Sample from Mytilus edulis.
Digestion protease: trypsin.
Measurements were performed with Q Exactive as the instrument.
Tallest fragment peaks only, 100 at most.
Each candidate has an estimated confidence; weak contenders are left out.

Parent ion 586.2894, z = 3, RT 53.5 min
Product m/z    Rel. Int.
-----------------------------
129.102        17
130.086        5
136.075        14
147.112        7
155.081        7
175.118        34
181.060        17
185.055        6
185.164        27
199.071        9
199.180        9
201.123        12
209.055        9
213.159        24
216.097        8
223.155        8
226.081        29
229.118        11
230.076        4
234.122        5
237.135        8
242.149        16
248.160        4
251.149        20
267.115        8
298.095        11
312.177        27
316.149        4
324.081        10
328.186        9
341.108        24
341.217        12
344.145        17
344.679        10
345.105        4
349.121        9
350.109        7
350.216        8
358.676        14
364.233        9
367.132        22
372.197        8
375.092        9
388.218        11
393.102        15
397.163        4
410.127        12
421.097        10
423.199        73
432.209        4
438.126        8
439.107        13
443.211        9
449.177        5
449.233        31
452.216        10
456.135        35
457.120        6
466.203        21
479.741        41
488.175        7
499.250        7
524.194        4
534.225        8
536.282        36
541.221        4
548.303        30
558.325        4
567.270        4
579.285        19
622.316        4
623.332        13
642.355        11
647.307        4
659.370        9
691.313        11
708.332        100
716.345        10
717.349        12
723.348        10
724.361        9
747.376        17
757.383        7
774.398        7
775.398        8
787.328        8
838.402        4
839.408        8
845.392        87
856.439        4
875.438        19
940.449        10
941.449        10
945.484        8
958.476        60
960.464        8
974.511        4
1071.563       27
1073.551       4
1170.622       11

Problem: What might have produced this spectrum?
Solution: ENDDIVILHC[Carbamidomethyl]VHHR (near certain)

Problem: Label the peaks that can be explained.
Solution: 708.332: y5 | 845.392: y6 | 423.199: y6++ | 958.476: y7 | 479.741: y7++ | 536.282: y8++ | 456.135: b4-H2O | 175.118: y1 | 449.233: y3 | 548.303: y4 | 226.081: b2-H2O | 1071.563: y8 | 312.177: y2 | 185.164: internal IV-CO | 213.159: internal IV | 341.108: b3-H2O | 251.149: internal LH | 344.145: internal DDI | 201.123: internal DI-CO | 691.313: y5-NH3 | 642.355: y10++ | 229.118: internal DI | 298.095: internal HC[Carbamidomethyl] | 1170.622: y9 | 941.449: y7-NH3 | 723.348: b12++ | 443.211: internal DDIV | 364.233: internal ILH | 328.186: internal DIV | 534.225: internal HC[Carbamidomethyl]VH | 237.135: internal VH | 216.097: a2 | 223.155: internal LH-CO | 757.383: y12++ | 457.120: b4-NH3 | 432.209: y3-NH3 | 345.105: internal NDD | 230.076: internal ND | 397.163: internal HC[Carbamidomethyl]V

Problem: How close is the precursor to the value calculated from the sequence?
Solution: Theoretical m/z = 586.2898, thus error = -0.6 ppm.

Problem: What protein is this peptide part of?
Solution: UspA domain-containing protein (MEDL_44993, A0A8S3TPE3), residues 32 to 45; number of other genes with the same peptide: 1.

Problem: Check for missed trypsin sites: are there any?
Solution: No site was missed.